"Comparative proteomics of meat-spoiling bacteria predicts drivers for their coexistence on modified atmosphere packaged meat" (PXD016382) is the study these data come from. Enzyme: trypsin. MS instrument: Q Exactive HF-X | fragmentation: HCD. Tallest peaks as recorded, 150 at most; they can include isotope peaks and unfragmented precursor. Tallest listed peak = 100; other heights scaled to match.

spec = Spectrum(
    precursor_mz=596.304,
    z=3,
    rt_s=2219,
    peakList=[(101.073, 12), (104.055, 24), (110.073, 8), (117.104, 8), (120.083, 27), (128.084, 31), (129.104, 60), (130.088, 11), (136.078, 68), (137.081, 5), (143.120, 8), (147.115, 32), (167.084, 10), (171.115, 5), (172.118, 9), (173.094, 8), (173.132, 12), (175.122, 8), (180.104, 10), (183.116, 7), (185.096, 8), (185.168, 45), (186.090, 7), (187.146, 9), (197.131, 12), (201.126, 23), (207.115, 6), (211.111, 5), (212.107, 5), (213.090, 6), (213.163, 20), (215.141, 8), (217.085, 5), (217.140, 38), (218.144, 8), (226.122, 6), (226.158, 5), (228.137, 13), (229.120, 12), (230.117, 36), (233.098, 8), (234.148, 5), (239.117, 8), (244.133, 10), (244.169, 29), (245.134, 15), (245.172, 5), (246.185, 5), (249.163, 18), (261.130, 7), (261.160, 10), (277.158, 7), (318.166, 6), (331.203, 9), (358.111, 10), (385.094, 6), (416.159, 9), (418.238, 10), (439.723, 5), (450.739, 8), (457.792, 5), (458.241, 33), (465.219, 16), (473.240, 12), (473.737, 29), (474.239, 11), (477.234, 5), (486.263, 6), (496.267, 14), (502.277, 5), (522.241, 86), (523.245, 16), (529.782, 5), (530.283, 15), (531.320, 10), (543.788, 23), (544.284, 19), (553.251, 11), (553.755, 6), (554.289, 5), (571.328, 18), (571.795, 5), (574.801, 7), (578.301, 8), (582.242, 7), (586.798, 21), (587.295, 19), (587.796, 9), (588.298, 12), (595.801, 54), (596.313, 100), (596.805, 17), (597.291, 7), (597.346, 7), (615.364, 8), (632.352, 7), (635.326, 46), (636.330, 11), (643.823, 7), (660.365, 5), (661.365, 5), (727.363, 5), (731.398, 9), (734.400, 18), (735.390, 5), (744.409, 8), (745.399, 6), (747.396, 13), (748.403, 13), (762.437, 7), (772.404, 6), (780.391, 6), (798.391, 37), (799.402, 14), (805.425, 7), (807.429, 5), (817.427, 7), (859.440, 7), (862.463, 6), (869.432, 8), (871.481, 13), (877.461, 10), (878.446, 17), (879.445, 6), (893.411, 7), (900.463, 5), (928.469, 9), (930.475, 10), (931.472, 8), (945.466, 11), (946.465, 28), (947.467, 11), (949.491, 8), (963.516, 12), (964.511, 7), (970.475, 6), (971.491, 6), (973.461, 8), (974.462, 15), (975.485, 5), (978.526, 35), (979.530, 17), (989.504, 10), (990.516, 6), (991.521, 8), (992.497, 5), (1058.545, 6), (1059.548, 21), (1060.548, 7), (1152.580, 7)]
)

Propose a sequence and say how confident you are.
LDKFQGQTAYLGGM[Oxidation]NK, probability 0.99

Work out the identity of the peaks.
101.07 → imm(Q)
104.06 → imm(M)
120.08 → imm(F)
129.10 → y1-H2O
130.09 → y1-NH3
136.08 → imm(Y)
137.08 → imm(Y) 13C
147.12 → y1
201.13 → a2
211.11 → b2-H2O
228.14 → int. LGG
229.12 → b2
244.13 → y2-NH3
261.16 → y2
318.17 → y6^2
450.74 → b8-H2O^2
458.24 → y5-CH4SO
465.22 → y4
477.23 → y9-NH3^2
486.26 → b9-H2O^2
522.24 → y5
523.25 → y5 13C
571.33 → y6-CH4SO
632.35 → b5
635.33 → y6
636.33 → y6 13C
798.39 → y7
805.43 → y8-CH4SO
817.43 → b7
869.43 → y8
900.46 → b8-H2O
970.48 → y9
971.49 → b9-H2O
989.50 → b9
990.52 → b9 13C
1152.58 → b10

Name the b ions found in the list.
b2, b5, b7, b9 and b10.